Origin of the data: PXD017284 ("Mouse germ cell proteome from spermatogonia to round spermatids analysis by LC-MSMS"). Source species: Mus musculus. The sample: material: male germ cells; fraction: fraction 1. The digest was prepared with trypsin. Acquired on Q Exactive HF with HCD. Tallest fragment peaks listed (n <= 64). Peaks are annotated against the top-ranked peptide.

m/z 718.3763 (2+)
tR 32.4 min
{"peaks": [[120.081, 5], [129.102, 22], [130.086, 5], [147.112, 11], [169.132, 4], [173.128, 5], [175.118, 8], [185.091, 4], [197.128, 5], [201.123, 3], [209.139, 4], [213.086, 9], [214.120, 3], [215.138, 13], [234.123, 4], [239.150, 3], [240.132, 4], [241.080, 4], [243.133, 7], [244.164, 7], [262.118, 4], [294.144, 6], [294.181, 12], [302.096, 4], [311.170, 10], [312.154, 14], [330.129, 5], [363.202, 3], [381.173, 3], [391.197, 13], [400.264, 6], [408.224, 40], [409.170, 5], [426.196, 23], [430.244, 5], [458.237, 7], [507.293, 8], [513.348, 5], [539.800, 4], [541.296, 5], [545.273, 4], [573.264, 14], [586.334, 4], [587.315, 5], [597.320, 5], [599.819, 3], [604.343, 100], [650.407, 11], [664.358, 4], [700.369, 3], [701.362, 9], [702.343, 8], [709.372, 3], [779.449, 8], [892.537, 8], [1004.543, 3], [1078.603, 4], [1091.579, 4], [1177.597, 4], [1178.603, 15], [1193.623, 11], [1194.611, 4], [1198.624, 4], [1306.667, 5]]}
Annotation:
* 147.112 = y1 +K
* 244.164 = y2 +P
* 400.264 = y3 +R
* 513.348 = y4 +I
* 650.407 = y5 +H
* 779.449 = y6 +E
* 892.537 = y7 +L
* 1078.603 = y9 +GE
* 539.800 = y9 2+
* 1193.623 = y10 +N[Deamidated]
* 597.320 = y10 2+
* 243.133 = b2 +LE
* 129.102 = y1-H2O
* 130.086 = y1-NH3
* 1004.543 = y8-NH3
* 215.138 = a2
* 709.372 = precursor-H2O 2+
* 302.096 = internal-EN[Deamidated]G
Suggested sequence: LEN[Deamidated]GELEHIRPK - 99%
PTMs: deamidation on N3 | Chemical formula: C62H102N18O21 | Monoisotopic mass: 1434.7467 Da | Mass error: -6.0 ppm | Matched intensity: 25% | Protein: Platelet-activating factor acetylhydrolase IB subunit alpha1 (Pafah1b3, Q61205) | Observed mass: 1434.738 Da